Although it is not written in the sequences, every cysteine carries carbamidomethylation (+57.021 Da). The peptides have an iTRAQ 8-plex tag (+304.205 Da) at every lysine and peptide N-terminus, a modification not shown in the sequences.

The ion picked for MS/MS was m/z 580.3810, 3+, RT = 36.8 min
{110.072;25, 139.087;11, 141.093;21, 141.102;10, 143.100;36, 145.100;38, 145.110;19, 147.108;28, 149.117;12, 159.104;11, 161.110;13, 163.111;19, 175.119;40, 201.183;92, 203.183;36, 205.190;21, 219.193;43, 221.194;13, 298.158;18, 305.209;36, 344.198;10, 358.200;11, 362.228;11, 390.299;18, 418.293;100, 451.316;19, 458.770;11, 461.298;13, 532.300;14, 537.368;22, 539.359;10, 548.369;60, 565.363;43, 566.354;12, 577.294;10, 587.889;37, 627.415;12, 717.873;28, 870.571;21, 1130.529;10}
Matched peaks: 451.316: y1, 548.369: y2, 539.359: y4 2+, 587.889: y5 2+, 418.293: b1, 565.363: b2, 390.299: a1, 537.368: a2, 305.209: cleaved tag
Ranking:
* LFPPKPK 0.85
* IFPPKPK 0.10
Modified residues: only the fixed ones | Chemical formula: C63[13C]21H139N18[15N]3O17 | Error: -3.5 ppm | Explained intensity: 34% | Cleavages seen: 5 of 6 | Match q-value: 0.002 | Precursor neutral mass: 1738.121 Da | Cleavage: one end was not made by the enzyme | Residues the ladder does not order: P4-K5

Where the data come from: Sampled organism(s): Homo sapiens. Sample conditions: material: uterosacral ligament connective tissue. The peptides come from proteins digested with trypsin. Measurements were performed with Q Exactive as the instrument.